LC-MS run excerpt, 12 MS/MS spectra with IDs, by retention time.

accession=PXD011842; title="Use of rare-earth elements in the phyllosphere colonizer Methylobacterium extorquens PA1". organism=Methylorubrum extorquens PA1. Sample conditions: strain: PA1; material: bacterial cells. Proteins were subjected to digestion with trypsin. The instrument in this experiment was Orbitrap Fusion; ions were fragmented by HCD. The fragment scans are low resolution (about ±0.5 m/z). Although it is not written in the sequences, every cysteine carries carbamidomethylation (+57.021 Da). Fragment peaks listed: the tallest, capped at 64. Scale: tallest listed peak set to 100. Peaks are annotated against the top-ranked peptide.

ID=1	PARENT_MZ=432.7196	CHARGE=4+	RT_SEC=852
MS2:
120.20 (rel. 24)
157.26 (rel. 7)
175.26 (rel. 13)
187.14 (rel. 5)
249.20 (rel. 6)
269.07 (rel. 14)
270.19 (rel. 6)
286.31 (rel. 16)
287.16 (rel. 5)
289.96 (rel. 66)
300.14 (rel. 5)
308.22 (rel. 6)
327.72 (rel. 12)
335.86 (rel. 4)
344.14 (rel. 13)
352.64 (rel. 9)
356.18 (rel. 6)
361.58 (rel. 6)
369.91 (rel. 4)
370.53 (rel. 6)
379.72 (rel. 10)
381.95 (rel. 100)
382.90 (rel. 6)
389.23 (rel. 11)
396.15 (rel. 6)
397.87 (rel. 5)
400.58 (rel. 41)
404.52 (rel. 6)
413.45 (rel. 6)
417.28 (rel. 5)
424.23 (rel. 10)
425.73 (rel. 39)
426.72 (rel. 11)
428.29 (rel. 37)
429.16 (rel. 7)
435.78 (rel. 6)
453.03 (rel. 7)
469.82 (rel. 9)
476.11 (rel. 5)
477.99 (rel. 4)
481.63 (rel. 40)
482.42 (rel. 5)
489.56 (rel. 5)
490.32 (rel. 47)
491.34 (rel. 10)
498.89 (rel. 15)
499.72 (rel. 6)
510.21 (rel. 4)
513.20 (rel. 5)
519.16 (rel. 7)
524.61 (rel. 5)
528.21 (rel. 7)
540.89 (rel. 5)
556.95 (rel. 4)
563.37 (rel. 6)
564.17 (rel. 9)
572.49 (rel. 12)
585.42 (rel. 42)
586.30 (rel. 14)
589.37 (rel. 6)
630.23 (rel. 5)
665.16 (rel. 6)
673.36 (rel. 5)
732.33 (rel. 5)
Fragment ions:
| m/z | ion |
|---|---|
| 175.26 | y1+ |
| 289.96 | y7+++ |
| 498.89 | y8++ |
| 572.49 | y9++ |
| 381.95 | y9+++ |
| 286.31 | b2+ |
| 585.42 | b5+ |
| 732.33 | b6+ |
| 428.29 | precursor-H2O++++ |
| 120.20 | immonium F |
Candidate peptides:
1. ERPSDFEGRPPRER (prob. 99%)

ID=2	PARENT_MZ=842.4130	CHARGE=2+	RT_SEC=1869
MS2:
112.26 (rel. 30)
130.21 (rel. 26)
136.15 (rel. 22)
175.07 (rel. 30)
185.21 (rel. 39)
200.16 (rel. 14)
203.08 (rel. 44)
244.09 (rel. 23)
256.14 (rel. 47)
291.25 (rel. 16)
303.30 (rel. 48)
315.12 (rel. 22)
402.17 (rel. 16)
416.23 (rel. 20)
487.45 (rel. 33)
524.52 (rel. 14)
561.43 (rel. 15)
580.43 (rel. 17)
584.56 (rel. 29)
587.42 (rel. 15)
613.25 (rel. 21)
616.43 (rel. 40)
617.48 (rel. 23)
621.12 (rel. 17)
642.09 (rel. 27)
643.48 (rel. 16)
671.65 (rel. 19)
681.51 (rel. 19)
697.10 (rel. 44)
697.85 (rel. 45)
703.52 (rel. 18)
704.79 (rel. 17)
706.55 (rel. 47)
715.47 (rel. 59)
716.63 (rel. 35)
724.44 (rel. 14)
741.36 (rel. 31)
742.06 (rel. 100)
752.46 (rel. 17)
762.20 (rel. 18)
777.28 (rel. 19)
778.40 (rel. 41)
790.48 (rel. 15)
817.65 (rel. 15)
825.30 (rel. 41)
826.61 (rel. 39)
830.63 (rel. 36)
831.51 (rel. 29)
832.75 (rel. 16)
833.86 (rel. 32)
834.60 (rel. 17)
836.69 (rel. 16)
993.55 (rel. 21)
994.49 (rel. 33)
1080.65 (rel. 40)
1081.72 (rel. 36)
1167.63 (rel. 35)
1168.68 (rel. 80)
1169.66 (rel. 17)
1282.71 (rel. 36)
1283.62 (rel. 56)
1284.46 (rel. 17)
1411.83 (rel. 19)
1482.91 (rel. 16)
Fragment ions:
| m/z | ion |
|---|---|
| 303.30 | y2+ |
| 487.45 | y4+ |
| 616.43 | y5+ |
| 715.47 | y6+ |
| 830.63 | y7+ |
| 993.55 | y8+ |
| 1080.65 | y9+ |
| 1167.63 | y10+ |
| 584.56 | y10++ |
| 1282.71 | y11+ |
| 642.09 | y11++ |
| 741.36 | y13++ |
| 203.08 | b2+ |
| 402.17 | b4+ |
| 130.21 | y1-NH3+ |
| 185.21 | b2-H2O+ |
| 256.14 | b3-H2O+ |
| 587.42 | b6-NH3+ |
| 175.07 | a2+ |
| 416.23 | y3+ or y7++ |
| 833.86 | precursor-H2O++ |
| 136.15 | immonium Y |
| 716.63 | y6+ isotope |
Candidate peptides:
1. TTAQDSSYDVEAIRK (prob. 99%)

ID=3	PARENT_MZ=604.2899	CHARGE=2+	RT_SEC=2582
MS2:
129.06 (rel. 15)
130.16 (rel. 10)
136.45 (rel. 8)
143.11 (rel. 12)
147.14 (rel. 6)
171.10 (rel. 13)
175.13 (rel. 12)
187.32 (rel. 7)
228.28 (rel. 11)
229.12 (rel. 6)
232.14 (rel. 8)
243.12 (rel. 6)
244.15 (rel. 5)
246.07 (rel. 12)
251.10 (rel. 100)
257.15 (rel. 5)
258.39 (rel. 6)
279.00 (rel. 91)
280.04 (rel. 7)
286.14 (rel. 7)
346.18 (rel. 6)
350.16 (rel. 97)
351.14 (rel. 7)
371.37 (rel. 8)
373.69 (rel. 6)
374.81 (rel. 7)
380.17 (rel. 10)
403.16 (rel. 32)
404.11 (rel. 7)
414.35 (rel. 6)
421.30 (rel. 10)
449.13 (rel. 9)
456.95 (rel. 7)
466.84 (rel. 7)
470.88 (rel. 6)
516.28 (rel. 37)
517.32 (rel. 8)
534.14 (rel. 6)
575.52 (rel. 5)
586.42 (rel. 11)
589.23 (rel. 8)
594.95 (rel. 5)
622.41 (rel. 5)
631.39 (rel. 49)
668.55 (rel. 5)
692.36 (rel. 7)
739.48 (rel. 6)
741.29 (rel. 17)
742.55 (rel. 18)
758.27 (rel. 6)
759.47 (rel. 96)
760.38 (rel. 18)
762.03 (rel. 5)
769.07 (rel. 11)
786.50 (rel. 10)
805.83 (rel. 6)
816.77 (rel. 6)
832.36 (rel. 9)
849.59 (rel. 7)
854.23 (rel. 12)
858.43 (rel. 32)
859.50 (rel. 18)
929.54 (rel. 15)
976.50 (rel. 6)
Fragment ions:
| m/z | ion |
|---|---|
| 175.13 | y1+ |
| 232.14 | y2+ |
| 346.18 | y3+ |
| 403.16 | y4+ |
| 516.28 | y5+ |
| 631.39 | y6+ |
| 759.47 | y7+ |
| 380.17 | y7++ |
| 858.43 | y8+ |
| 929.54 | y9+ |
| 279.00 | b2+ |
| 350.16 | b3+ |
| 449.13 | b4+ |
| 692.36 | b6+ |
| 976.50 | b9+ |
| 741.29 | y7-H2O+ |
| 371.37 | y7-H2O++ |
| 251.10 | a2+ |
| 351.14 | b3+ isotope |
| 404.11 | y4+ isotope |
| 517.32 | y5+ isotope |
| 760.38 | y7+ isotope |
| 859.50 | y8+ isotope |
Candidate peptides:
1. DYAVQDLGNGR (prob. 99%)

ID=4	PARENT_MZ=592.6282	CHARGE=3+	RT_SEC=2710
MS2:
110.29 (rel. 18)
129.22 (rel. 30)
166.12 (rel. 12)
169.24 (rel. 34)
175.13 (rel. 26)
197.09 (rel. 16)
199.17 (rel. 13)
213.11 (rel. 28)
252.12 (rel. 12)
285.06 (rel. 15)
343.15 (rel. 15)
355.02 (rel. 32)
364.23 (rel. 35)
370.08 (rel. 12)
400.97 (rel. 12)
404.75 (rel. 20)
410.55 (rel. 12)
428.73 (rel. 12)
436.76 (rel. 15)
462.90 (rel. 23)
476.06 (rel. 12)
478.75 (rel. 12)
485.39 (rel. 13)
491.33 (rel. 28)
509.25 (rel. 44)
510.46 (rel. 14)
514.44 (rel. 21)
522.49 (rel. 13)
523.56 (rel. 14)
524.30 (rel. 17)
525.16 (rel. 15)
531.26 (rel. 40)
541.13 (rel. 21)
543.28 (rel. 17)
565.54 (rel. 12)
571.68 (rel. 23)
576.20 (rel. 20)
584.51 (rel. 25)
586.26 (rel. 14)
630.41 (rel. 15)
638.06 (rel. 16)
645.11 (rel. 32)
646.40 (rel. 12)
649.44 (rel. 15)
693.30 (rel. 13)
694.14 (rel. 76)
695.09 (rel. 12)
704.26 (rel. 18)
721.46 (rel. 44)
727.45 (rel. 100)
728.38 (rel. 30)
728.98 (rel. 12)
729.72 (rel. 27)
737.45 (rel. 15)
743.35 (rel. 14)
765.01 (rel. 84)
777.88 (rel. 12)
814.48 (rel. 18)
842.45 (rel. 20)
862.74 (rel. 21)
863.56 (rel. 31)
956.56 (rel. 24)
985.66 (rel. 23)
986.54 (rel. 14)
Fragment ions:
| m/z | ion |
|---|---|
| 175.13 | y1+ |
| 531.26 | y4+ |
| 630.41 | y5+ |
| 727.45 | y6+ |
| 364.23 | y6++ |
| 842.45 | y7+ |
| 956.56 | y8+ |
| 478.75 | y8++ |
| 252.12 | b2+ |
| 509.25 | b5+ |
| 721.46 | b7+ |
| 693.30 | a7+ |
| 728.38 | y6+ isotope |
Candidate peptides:
1. HNGTVPDVNDPVNLER (prob. 99%)

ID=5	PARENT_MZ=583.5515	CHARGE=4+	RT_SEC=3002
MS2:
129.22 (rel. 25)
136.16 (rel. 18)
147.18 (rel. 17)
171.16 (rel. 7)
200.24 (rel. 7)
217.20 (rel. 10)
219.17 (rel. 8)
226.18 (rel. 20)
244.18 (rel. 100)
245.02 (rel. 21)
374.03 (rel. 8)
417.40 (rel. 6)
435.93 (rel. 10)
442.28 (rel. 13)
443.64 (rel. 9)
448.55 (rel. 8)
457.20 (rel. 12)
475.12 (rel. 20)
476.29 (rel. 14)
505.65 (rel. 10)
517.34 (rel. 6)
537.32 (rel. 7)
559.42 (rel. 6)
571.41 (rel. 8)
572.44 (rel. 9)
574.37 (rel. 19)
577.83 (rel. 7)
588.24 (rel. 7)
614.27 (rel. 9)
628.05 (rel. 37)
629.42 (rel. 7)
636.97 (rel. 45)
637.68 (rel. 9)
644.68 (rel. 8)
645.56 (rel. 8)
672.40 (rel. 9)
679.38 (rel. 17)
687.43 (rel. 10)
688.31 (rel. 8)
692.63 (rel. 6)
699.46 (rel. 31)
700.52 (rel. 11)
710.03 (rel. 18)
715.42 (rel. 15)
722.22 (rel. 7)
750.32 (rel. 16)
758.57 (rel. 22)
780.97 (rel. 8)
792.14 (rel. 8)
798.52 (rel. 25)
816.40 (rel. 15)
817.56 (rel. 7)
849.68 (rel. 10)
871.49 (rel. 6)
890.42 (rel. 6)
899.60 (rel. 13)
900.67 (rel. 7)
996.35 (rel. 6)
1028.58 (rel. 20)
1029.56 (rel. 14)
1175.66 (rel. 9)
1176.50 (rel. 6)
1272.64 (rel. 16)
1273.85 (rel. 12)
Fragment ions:
| m/z | ion |
|---|---|
| 147.18 | y1+ |
| 244.18 | y2+ |
| 871.49 | y8+ |
| 710.03 | y13++ |
| 758.57 | y14++ |
| 200.24 | b2+ |
| 442.28 | b4+ |
| 715.42 | b7+ |
| 816.40 | b8+ |
| 457.20 | b9++ |
| 226.18 | y2-H2O+ |
| 1272.64 | b12-H2O+ |
| 817.56 | b8+ isotope |
Candidate peptides:
1. AKIESGETPFETVAADRGLDPK (prob. 90%)

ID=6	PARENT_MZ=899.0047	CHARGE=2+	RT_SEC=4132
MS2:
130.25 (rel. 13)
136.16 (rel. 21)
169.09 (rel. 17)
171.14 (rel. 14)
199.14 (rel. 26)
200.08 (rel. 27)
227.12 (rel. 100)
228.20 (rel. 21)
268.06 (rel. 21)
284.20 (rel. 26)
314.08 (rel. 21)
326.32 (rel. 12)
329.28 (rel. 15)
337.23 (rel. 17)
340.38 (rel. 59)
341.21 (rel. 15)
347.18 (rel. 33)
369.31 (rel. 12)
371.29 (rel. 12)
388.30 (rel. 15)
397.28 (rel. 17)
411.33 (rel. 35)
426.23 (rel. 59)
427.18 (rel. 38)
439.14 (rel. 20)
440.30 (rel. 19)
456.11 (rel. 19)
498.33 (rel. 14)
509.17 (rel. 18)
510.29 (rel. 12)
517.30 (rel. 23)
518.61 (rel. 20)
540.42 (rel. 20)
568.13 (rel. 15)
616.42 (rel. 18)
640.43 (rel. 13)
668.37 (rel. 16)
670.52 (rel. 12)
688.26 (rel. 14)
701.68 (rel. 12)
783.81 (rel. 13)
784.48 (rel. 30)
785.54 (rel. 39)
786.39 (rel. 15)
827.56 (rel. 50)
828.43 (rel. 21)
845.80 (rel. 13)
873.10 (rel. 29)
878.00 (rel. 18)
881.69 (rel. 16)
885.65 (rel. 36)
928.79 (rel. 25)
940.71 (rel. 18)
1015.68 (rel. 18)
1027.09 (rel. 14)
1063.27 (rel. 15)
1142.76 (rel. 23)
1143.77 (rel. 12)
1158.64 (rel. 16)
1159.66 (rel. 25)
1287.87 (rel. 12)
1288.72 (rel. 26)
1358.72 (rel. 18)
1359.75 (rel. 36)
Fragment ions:
| m/z | ion |
|---|---|
| 347.18 | y3+ |
| 517.30 | y5+ |
| 616.42 | y6+ |
| 784.48 | y8+ |
| 885.65 | y9+ |
| 1158.64 | y12+ |
| 1358.72 | y14+ |
| 227.12 | b2+ |
| 340.38 | b3+ |
| 199.14 | a2+ |
| 411.33 | a4+ |
| 668.37 | a7+ |
Candidate peptides:
1. LLLVAEGSETPAVAVAEK (prob. 99%)

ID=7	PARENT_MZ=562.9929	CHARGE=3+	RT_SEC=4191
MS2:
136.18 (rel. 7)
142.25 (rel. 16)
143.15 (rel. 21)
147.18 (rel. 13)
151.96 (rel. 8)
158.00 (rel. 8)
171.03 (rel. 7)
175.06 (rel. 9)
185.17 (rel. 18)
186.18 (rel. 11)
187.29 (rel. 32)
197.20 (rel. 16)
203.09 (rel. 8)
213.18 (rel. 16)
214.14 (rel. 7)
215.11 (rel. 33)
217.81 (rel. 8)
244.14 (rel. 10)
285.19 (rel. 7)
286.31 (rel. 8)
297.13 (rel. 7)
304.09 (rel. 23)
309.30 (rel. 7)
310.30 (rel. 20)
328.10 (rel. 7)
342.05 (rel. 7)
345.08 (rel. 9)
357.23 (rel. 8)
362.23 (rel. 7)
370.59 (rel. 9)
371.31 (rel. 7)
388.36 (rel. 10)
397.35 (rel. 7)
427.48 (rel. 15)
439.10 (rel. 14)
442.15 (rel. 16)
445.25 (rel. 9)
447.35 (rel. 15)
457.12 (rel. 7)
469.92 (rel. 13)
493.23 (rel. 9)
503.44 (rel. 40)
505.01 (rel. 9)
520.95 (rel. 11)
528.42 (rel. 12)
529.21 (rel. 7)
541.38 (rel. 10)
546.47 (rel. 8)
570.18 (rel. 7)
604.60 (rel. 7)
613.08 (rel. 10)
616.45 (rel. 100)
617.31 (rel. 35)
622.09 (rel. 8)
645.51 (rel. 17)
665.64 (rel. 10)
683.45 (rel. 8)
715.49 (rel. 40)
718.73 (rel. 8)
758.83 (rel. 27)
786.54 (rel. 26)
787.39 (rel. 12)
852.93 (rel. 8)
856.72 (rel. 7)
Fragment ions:
| m/z | ion |
|---|---|
| 147.18 | y1+ |
| 388.36 | y3+ |
| 503.44 | y4+ |
| 616.45 | y5+ |
| 715.49 | y6+ |
| 786.54 | y7+ |
| 215.11 | b2+ |
| 427.48 | b4+ |
| 528.42 | b5+ |
| 371.31 | y3-NH3+ |
| 197.20 | b2-H2O+ |
| 310.30 | b3-H2O+ |
| 187.29 | a2+ |
| 617.31 | y5+ isotope |
| 787.39 | y7+ isotope |
Candidate peptides:
1. ITIVTTGTNAVIDQIK (prob. 99%)

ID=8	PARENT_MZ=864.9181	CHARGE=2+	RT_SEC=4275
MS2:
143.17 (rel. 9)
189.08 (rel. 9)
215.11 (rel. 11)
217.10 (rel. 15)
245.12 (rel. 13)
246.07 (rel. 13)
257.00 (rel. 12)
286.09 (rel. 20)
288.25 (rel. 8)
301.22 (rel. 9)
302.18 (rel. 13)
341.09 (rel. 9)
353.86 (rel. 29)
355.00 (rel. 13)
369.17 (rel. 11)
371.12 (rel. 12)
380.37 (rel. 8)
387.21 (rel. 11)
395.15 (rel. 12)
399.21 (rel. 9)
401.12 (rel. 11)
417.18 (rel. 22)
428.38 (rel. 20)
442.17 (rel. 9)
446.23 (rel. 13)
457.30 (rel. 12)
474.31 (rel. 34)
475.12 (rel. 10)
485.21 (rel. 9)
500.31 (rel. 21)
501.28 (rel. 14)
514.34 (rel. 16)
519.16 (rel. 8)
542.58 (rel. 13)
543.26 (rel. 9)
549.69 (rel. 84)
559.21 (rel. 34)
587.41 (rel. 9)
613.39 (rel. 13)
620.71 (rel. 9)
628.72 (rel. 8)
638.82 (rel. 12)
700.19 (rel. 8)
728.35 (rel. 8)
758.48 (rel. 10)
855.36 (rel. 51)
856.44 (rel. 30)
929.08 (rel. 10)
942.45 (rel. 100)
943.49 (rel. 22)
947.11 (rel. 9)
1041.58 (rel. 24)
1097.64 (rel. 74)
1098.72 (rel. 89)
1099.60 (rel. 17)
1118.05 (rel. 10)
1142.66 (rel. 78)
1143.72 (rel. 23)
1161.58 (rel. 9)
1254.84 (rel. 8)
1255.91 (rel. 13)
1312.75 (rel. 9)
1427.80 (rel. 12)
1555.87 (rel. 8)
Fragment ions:
| m/z | ion |
|---|---|
| 758.48 | y6+ |
| 855.36 | y7+ |
| 942.45 | y8+ |
| 1041.58 | y9+ |
| 1142.66 | y10+ |
| 1255.91 | y11+ |
| 628.72 | y11++ |
| 1312.75 | y12+ |
| 1427.80 | y13+ |
| 189.08 | b2+ |
| 302.18 | b3+ |
| 417.18 | b4+ |
| 474.31 | b5+ |
| 587.41 | b6+ |
| 399.21 | b4-H2O+ |
| 446.23 | a5+ |
| 559.21 | a6+ |
| 475.12 | b5+ isotope |
| 856.44 | y7+ isotope |
| 943.49 | y8+ isotope |
| 1143.72 | y10+ isotope |
Candidate peptides:
1. MGIDGITVSPGYAYER (prob. 99%)

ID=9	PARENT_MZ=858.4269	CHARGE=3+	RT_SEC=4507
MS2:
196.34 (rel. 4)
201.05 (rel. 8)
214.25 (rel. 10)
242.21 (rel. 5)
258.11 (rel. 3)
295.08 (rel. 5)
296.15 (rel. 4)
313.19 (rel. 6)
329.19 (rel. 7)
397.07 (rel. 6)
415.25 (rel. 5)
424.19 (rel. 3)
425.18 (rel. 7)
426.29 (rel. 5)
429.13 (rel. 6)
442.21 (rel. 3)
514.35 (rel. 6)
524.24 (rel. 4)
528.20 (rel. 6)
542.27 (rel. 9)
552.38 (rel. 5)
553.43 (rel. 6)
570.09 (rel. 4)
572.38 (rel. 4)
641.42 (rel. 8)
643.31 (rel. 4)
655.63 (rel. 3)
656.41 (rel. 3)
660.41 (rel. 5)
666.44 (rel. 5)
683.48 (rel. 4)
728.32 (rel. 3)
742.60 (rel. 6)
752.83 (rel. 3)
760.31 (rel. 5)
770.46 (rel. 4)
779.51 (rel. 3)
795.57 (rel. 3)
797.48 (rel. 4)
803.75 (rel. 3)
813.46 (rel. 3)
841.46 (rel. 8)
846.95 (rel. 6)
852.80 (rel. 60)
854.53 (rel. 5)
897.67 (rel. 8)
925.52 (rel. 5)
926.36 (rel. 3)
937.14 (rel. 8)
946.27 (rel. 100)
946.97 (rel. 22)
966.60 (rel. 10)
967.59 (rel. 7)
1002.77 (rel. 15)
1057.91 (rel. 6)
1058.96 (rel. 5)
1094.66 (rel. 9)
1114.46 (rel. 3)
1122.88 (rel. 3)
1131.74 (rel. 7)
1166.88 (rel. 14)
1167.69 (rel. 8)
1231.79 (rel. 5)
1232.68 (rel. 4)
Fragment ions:
| m/z | ion |
|---|---|
| 966.60 | y8+ |
| 1094.66 | y10+ |
| 1231.79 | y11+ |
| 752.83 | y14++ |
| 897.67 | y17++ |
| 946.27 | y18++ |
| 1002.77 | y19++ |
| 1166.88 | y22++ |
| 242.21 | b2+ |
| 313.19 | b3+ |
| 442.21 | b4+ |
| 683.48 | b6+ |
| 937.14 | y18-H2O++ |
| 424.19 | b4-H2O+ |
| 666.44 | b6-NH3+ |
| 214.25 | a2+ |
| 542.27 | a5+ |
| 967.59 | y8+ isotope |
| 1232.68 | y11+ isotope |
Candidate peptides:
1. QLAEQIPSTTSADHGAPFAEIFSR (prob. 99%)

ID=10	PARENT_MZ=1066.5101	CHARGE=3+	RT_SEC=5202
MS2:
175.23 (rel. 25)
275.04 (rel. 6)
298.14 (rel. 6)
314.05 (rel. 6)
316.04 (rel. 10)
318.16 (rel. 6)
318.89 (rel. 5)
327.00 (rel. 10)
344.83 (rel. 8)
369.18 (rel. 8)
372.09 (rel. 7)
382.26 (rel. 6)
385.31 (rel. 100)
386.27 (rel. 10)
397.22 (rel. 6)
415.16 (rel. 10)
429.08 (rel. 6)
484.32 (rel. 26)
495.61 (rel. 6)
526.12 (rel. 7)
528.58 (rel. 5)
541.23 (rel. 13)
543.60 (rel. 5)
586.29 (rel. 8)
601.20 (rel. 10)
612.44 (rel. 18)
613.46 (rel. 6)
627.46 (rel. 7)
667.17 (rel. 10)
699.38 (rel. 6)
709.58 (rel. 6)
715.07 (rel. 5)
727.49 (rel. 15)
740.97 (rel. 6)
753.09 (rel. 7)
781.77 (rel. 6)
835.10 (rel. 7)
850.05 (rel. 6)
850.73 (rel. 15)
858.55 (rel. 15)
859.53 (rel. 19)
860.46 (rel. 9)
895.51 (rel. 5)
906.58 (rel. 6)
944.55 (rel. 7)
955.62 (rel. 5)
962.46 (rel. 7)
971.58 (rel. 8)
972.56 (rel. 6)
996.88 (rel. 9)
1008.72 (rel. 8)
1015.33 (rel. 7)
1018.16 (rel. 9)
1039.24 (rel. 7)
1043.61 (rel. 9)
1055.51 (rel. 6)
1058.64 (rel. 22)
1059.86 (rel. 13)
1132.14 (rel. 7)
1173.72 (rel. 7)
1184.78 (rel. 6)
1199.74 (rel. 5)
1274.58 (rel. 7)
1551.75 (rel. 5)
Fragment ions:
| m/z | ion |
|---|---|
| 175.23 | y1+ |
| 385.31 | y3+ |
| 484.32 | y4+ |
| 541.23 | y5+ |
| 612.44 | y6+ |
| 727.49 | y7+ |
| 858.55 | y8+ |
| 971.58 | y9+ |
| 1058.64 | y10+ |
| 586.29 | y11++ |
| 895.51 | y18++ |
| 415.16 | b4+ |
| 1039.24 | y21-H2O++ |
| 397.22 | b4-H2O+ |
| 386.27 | y3+ isotope |
| 613.46 | y6+ isotope |
| 972.56 | y9+ isotope |
Candidate peptides:
1. VVSEITESNGSSSMASVCGGSLSLMDAGVPLR (prob. 90%)

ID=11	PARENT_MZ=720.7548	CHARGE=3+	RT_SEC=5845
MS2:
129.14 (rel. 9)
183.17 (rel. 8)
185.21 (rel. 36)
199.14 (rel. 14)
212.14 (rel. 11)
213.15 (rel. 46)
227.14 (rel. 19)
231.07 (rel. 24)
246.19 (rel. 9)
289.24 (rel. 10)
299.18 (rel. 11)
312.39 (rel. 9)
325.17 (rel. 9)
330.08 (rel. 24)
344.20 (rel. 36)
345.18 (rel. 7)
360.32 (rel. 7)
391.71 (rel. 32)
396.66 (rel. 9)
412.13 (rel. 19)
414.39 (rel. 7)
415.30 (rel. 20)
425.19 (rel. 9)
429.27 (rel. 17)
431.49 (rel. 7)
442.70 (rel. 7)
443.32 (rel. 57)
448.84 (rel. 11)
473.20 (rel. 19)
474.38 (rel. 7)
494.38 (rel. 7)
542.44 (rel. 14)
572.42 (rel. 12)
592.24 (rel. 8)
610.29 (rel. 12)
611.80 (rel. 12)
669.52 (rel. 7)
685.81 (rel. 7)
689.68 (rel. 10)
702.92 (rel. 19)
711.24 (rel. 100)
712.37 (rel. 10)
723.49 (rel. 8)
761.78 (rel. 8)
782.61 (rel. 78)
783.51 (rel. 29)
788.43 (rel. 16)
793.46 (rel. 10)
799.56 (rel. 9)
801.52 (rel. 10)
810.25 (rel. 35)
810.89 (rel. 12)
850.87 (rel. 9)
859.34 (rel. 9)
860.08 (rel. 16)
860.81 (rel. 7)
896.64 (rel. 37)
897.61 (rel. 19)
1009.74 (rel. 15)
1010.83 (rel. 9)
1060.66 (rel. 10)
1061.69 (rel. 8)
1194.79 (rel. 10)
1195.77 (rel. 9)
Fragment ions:
| m/z | ion |
|---|---|
| 289.24 | y3+ |
| 360.32 | y4+ |
| 572.42 | y6+ |
| 782.61 | y8+ |
| 391.71 | y8++ |
| 896.64 | y9+ |
| 448.84 | y9++ |
| 1009.74 | y10+ |
| 1194.79 | y12+ |
| 711.24 | y14++ |
| 761.78 | y15++ |
| 810.25 | y16++ |
| 213.15 | b2+ |
| 344.20 | b3+ |
| 443.32 | b4+ |
| 542.44 | b5+ |
| 129.14 | y1-H2O+ |
| 185.21 | a2+ |
| 415.30 | a4+ |
| 783.51 | y8+ isotope |
| 897.61 | y9+ isotope |
| 1010.83 | y10+ isotope |
| 1195.77 | y12+ isotope |
Candidate peptides:
1. IVMVVPTPEGQLNPLVLAAAK (prob. 99%)

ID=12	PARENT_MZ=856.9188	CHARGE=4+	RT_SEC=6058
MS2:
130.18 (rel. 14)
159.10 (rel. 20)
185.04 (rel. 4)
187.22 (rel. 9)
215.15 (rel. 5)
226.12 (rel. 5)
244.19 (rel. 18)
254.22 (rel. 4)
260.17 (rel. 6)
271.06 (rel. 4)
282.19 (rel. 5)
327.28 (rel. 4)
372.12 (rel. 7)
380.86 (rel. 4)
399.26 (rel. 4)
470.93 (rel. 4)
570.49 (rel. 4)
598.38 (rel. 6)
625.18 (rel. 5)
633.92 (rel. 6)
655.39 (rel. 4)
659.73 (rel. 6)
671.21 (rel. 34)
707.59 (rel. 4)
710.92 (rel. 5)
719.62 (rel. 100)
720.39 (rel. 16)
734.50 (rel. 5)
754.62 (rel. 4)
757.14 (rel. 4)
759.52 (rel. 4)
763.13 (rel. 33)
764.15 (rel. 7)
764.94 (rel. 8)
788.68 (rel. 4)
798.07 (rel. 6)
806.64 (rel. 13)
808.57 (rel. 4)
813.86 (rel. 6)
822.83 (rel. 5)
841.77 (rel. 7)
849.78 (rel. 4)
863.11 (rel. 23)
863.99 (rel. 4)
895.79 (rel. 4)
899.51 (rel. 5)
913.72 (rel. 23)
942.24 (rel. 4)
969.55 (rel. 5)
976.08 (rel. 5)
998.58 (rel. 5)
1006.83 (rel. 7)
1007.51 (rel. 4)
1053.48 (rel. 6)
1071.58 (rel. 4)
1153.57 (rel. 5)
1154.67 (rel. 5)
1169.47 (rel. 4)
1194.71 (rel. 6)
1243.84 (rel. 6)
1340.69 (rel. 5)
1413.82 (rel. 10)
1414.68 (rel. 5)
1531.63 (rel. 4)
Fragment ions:
| m/z | ion |
|---|---|
| 244.19 | y2+ |
| 734.50 | y6+ |
| 1243.84 | y10+ |
| 671.21 | y11++ |
| 719.62 | y12++ |
| 763.13 | y13++ |
| 806.64 | y14++ |
| 863.11 | y15++ |
| 913.72 | y16++ |
| 1006.83 | y17++ |
| 372.12 | b4+ |
| 655.39 | b6+ |
| 969.55 | b10+ |
| 1413.82 | b14+ |
| 130.18 | y1-NH3+ |
| 1153.57 | b12-H2O+ |
| 1154.67 | b12-NH3+ |
| 942.24 | b18-H2O++ |
| 159.10 | immonium W |
| 1414.68 | b14+ isotope |
Candidate peptides:
1. AADNPWGEGATTLEWTLSSPPPFHQFETLPK (prob. 90%)